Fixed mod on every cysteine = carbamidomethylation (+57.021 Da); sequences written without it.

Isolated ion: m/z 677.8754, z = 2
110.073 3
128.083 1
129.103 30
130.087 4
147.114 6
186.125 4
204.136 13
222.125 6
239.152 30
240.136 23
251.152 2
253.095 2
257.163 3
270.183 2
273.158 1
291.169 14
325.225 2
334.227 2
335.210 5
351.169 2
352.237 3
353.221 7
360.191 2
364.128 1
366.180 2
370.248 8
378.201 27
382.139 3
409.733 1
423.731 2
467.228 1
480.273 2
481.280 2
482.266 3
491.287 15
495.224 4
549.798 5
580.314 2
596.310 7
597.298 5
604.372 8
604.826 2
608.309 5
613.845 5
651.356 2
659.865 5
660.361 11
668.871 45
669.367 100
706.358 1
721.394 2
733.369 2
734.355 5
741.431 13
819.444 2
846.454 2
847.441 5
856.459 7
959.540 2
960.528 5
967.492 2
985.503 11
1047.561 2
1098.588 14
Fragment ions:
y1 +K	147.114
y2 +G	204.136
y3 +S	291.169
y4 +S	378.201
y5 +L	491.287
y6 +L	604.372
y7 +H	741.431
y8 +D	856.459
y9 +E	985.503
y10 +I	1098.588
y10^2	549.798
y11^2 +K	613.845
b2 +QK	257.163
b3 +I	370.248
b11^2	604.826
y1-18	129.103
y1-17	130.087
y2-18	186.125
y3-18	273.158
y4-18	360.191
y9-18	967.492
b2-18	239.152
b2-17	240.136
b3-18	352.237
b3-17	353.221
b4-18	481.280
b4-17	482.266
b5-18	596.310
b5-17	597.298
b6-18	733.369
b6-17	734.355
b7-18	846.454
b7-17	847.441
b7-18^2	423.731
b8-18	959.540
b8-17	960.528
b8-18^2	480.273
b9-17	1047.561
parent-18^2	668.871
parent-17^2	669.367
int. HL	251.152
int. DH	253.095
int. EDH-18	364.128
int. DHL	366.180
int. EDH	382.139
int. IEDH	495.224
imm H	110.073
First choice: QKIEDHLLSSGK - 0.99
PTMs: none; Chemical formula: C58H99N17O20; Matched intensity: 90%; Bonds covered: 11 of 11; From protein: Tumor necrosis factor receptor superfamily member 10B (TNFRSF10B, O14763); Organism: Homo sapiens

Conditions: The sample was sourced from Homo sapiens. Enzymatic digestion was performed using trypsin. Ion dissociation was performed by HCD.